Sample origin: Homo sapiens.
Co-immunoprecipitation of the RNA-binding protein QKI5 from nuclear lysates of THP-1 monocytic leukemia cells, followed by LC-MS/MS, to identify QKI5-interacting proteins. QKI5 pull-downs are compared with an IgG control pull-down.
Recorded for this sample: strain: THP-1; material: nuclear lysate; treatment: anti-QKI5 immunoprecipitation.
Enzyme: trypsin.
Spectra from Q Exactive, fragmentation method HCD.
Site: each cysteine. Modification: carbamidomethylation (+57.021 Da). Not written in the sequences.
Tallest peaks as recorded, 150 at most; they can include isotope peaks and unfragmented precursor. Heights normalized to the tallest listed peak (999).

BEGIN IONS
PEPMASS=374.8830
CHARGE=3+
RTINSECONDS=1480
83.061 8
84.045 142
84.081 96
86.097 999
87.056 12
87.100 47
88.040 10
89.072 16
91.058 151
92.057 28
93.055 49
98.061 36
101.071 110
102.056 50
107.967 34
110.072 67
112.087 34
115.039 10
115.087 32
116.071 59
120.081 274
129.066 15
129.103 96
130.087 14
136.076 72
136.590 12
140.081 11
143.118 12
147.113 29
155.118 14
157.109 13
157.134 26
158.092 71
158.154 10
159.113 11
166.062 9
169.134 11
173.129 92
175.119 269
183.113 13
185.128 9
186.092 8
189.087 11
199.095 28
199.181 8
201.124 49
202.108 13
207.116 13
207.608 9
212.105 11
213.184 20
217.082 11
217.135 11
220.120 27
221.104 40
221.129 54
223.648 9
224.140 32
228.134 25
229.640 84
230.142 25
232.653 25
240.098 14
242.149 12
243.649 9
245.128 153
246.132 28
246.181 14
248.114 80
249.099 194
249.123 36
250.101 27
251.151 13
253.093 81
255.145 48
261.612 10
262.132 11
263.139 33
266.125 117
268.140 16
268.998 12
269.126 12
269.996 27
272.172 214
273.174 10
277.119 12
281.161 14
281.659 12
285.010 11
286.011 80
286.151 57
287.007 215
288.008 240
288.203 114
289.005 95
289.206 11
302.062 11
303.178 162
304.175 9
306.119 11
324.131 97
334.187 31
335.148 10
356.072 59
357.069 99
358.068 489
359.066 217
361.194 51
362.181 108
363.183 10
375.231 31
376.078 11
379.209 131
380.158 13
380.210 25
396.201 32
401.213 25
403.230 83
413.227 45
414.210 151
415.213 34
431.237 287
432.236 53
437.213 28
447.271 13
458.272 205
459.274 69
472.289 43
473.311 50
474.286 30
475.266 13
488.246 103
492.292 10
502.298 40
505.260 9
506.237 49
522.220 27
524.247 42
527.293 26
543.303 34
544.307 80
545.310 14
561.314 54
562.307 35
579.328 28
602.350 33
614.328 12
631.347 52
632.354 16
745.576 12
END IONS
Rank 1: QHLLSLQQR (confidence 0.99)
Modifications: none; Molecular formula: C48H83N17O14; Calculated monoisotopic mass: 1121.6305 Da; Error: -3.0 ppm; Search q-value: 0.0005; Protein: YLP motif-containing protein 1 (YLPM1, P49750); Taxon: Homo sapiens; Observed mass: 1121.627 Da; Residues the ladder does not order: Q1-H2
Interpreted peaks: 86.097 imm(L/I), 431.237 y3, 175.119 y1, 249.099 b2-NH3, 303.178 y2, 414.210 y3-NH3, 84.045 imm(Q-NH3), 379.209 b3, 266.125 b2, 101.071 a1, 362.181 b3-NH3, 248.114 b2-H2O, 158.092 y1-NH3, 110.072 imm(H), 286.151 y2-NH3, 561.314 b5-H2O, 432.236 y3+i, 631.347 y5, 361.194 b3-H2O, 87.100 imm(L/I)+i, 413.227 y3-H2O, 415.213 y3-NH3+i, 112.087 imm(R-NH3), 474.286 b4-H2O, 579.328 b5, 250.101 b2-NH3+i, 527.293 y4-NH3, 380.210 b3+i, 632.354 y5+i, 281.161 b5-H2O(2+), 157.109 y1-H2O, 475.266 b4-NH3, 614.328 y5-NH3, 492.292 b4, 363.183 b3-NH3+i, 207.608 y3-NH3(2+)